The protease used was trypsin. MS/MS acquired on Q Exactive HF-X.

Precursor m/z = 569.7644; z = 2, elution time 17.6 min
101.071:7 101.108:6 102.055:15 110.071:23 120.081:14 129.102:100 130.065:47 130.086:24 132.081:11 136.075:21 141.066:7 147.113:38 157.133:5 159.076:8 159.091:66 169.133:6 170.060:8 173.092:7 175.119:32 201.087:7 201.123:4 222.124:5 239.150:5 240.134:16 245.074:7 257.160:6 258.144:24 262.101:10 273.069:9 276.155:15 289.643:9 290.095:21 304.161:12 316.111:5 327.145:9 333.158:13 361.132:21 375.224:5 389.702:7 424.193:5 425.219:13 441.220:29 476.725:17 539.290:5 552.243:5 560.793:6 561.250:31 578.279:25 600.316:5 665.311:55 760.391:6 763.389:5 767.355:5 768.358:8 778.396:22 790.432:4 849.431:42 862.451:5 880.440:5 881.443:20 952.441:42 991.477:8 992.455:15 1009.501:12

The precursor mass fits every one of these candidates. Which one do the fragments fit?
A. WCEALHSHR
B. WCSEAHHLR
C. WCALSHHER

Option C.

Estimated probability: 0.99
Annotation: immonium E at 102.055, immonium H at 110.071, immonium W at 159.091, y1 at 175.119, LS internal at 201.123, a2 at 262.101, y4^2 at 289.643, b2 at 290.095, y2 at 304.161, y5^2 at 333.158, b3 at 361.132, y6^2 at 389.702, y3-NH3 at 424.193, y7^2 at 425.219, y3 at 441.220, y8^2 at 476.725, b5 at 561.250, y4 at 578.279, y5 at 665.311, y6-H2O at 760.391, y6 at 778.396, y7 at 849.431, y8 at 952.441